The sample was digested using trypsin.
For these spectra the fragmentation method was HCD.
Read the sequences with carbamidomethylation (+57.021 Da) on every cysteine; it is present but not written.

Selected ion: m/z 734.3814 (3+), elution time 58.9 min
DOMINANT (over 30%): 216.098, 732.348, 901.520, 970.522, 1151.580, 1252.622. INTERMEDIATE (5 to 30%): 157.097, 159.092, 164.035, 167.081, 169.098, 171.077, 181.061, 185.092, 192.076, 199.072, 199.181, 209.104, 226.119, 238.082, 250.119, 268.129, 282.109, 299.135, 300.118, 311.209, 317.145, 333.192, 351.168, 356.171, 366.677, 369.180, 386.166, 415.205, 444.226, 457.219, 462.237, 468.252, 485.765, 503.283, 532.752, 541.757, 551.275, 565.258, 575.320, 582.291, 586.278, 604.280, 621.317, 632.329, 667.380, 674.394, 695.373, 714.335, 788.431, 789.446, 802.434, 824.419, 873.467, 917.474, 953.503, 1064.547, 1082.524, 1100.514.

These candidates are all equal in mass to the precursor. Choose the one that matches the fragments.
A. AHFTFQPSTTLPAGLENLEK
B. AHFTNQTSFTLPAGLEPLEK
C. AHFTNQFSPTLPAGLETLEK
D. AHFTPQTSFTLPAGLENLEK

Option A, AHFTFQPSTTLPAGLENLEK. Matched b and y ions by option: 12 for A, 3 for B, 4 for C and 10 for D.

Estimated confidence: 99%
Peak identities: 209.104: b2, 226.119: internal-PAG, 356.171: b3, 366.677: b6++, 415.205: b7++, 457.219: b4, 485.765: y9++, 503.283: y4, 582.291: internal-PAGLEN, 586.278: b5-H2O, 632.329: y5, 714.335: b6-H2O, 732.348: b6, 802.434: y7, 873.467: y8, 953.503: y9-NH3, 970.522: y9, 1100.514: b10-H2O